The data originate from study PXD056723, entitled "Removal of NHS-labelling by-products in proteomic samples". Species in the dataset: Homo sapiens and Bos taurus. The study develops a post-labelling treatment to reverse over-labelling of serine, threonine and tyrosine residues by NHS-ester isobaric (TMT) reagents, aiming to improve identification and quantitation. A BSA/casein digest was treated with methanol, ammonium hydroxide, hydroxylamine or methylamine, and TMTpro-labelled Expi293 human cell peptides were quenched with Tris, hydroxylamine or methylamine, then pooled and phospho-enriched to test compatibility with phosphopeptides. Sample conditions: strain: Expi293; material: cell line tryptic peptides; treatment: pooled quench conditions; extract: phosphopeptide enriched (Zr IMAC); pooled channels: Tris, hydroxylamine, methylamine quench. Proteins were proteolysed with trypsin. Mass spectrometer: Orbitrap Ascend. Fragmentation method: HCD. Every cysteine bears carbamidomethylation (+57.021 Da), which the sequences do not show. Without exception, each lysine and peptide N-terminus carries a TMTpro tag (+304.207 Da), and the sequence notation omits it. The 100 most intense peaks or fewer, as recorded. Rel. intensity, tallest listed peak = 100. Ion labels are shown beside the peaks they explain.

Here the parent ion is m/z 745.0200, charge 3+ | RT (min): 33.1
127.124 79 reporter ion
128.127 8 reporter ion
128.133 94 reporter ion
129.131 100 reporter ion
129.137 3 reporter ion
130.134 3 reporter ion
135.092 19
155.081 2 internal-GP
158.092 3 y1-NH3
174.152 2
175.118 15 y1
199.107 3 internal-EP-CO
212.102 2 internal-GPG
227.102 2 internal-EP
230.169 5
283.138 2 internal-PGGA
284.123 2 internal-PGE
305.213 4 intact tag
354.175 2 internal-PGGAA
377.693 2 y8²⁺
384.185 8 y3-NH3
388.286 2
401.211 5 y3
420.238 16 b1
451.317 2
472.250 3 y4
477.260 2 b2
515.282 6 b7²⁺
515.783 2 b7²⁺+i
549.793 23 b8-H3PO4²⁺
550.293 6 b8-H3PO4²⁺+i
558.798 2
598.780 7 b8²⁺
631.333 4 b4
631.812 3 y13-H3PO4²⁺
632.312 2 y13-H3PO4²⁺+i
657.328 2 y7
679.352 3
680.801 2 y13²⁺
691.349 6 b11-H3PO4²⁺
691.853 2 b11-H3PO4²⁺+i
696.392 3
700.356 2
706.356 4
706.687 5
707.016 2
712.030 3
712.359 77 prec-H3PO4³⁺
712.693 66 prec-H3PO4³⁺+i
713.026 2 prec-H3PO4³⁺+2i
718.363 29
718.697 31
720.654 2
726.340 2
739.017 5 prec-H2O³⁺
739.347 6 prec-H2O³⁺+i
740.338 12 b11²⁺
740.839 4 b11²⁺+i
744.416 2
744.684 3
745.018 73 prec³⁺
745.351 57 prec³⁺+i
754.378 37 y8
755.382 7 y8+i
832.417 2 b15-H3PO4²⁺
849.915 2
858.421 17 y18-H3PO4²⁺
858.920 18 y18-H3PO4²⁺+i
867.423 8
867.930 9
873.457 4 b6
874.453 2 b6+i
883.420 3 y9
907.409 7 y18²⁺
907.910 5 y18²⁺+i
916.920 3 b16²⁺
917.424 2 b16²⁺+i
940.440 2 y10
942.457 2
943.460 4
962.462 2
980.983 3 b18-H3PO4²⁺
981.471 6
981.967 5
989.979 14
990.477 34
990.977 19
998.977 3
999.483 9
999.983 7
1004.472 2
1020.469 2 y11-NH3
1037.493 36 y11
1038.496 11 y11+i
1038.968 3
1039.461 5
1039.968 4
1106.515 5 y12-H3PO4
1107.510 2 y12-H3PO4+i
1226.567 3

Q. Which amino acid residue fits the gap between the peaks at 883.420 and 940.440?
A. gap=57.020; residue=glycine (G); residue mass=57.021

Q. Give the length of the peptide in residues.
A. 19 amino acid residues.

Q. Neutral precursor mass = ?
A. It is 2232.038 Da, since (m/z − 1.00728) × 3 gives that value.

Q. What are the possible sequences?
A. DGPGLERS(ph)PGEPGGAAPER - 0.99

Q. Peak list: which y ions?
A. y1, y3, y4, y7, y8, y9, y10, y11, y13 and y18.

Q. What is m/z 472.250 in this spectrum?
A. The ion y4 accounts for m/z 472.250: the last 4 residues (APER), charge 1+.

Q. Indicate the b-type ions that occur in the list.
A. b1, b2, b4, b6, b7, b8, b11 and b16.